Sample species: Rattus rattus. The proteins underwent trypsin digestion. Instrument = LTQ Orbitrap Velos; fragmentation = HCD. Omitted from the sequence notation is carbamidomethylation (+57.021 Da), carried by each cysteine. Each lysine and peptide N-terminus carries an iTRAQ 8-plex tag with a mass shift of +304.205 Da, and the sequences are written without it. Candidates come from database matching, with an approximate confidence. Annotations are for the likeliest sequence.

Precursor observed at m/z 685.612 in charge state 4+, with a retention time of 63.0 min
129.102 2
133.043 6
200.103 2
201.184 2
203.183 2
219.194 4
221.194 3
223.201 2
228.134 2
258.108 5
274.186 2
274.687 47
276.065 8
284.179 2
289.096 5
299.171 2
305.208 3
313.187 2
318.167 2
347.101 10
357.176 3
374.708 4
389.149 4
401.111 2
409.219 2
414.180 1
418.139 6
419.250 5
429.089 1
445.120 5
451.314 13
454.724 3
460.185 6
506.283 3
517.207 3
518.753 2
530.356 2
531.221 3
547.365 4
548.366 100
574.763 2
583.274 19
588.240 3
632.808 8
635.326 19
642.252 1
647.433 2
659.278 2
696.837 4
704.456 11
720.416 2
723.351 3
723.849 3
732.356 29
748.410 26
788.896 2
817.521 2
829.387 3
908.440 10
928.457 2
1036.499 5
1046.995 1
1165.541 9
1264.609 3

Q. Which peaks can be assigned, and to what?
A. y1+ +K 451.314; y2+ +P 548.366; y2++ 274.687; y3+ +V 647.433; y4+ +G 704.456; b1+ +N 419.250; b2+ +S 506.283; b3+ +E 635.326; b4+ +I 748.410; b5+ +C 908.440; b6+ +Q 1036.499; b7+ +E 1165.541; b8+ +V 1264.609; y2-H2O+ 530.356; a4+ 720.416; QA internal 200.103; VQ internal 228.134; QE internal 258.108; CD internal 276.065; CQ internal 289.096; VQA internal 299.171; QAI internal 313.187; CDA internal 347.101; QEV internal 357.176; ICD internal 389.149; CQE internal 418.139; AICD internal 460.185; CQEV internal 517.207; EICQ internal 531.221; imm(C(cam)) 133.043; intact tag 305.208

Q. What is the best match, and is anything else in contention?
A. NSEICQEVQAICDALGVPK (0.99)